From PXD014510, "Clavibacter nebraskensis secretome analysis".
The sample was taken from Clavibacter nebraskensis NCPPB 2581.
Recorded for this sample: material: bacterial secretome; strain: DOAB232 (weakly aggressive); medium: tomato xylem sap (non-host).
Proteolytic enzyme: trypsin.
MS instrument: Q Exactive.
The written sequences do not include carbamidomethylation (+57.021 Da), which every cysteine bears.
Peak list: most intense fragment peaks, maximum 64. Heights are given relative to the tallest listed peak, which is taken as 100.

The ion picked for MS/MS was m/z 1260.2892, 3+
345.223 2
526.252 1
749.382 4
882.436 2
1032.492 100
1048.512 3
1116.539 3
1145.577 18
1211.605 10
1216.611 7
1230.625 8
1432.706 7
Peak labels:
345.22  y3 +GLR
749.38  y7
1032.49  y10 +PAD
1145.58  y11 +L
1216.61  y12 +A
1432.71  y14 +SE
1116.54  b11
1211.61  b12-H2O
526.25  PDLAE internal
Candidate peptides:
#1 GTPVSTTCAQLLPDLAEFGLGFASEALPADTSTDGLR (about even, 60%)
Measured neutral mass: 3777.846 Da